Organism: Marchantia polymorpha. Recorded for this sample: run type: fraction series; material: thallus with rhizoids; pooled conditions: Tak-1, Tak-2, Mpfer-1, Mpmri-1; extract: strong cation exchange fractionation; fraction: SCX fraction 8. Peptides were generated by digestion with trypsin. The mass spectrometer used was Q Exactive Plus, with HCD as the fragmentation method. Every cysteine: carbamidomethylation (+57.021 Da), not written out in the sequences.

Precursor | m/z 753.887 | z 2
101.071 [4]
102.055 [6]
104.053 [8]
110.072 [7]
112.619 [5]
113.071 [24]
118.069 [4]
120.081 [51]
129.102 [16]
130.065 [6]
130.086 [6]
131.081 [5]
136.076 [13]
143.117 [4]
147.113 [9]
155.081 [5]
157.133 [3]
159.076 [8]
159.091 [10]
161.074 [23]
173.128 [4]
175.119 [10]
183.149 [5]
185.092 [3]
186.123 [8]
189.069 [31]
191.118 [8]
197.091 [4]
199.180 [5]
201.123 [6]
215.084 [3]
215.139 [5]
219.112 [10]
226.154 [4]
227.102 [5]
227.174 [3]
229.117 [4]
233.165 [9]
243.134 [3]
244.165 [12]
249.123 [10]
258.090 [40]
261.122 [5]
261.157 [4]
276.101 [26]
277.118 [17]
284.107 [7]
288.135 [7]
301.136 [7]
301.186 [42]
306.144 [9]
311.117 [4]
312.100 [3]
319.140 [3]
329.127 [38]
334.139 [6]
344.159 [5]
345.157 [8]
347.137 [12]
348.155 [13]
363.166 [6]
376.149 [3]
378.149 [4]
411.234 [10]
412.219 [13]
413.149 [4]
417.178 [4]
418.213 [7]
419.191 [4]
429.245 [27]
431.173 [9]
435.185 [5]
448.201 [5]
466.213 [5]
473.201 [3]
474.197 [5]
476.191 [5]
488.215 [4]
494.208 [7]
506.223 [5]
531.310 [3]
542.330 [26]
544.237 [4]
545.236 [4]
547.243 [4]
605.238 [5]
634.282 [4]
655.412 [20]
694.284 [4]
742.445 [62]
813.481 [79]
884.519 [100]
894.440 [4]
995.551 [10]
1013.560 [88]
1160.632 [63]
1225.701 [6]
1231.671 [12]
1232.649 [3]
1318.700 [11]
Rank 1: GMSAFEAASLIQGPK
Confidence: high, 99%
Molecular formula: C66H107N17O21S; Theoretical neutral mass: 1505.7548 Da; Precursor neutral mass: 1505.759 Da
Assigned peaks: 101.071 (imm. Q), 102.055 (imm. E), 104.053 (imm. M), 120.081 (imm. F), 129.102 (y1-H2O), 130.086 (y1-NH3), 131.081 (int SA-CO), 147.113 (y1), 155.081 (int GP), 159.076 (int SA), 161.074 (a2), 173.128 (int SL-CO), 189.069 (b2), 191.118 (int AF-CO), 199.180 (int LI-CO), 201.123 (int SL), 219.112 (int AF), 226.154 (y2-H2O), 227.174 (int LI), 244.165 (y2), 249.123 (int FE-CO), 258.090 (b3-H2O), 276.101 (b3), 277.118 (int FE), 288.135 (int SAF-H2O), 301.186 (y3), 306.144 (int SAF), 329.127 (b4-H2O), 347.137 (b4), 348.155 (int AFE), 411.234 (y4-H2O), 412.219 (y4-NH3), 419.191 (int AFEA), 429.245 (y4), 435.185 (int SAFE), 466.213 (a5), 476.191 (b5-H2O), 494.208 (b5), 542.330 (y5), 605.238 (b6-H2O), 655.412 (y6), 694.284 (b7), 742.445 (y7), 813.481 (y8), 884.519 (y9), 995.551 (y10-H2O), 1013.560 (y10), 1160.632 (y11), 1231.671 (y12), 1318.700 (y13)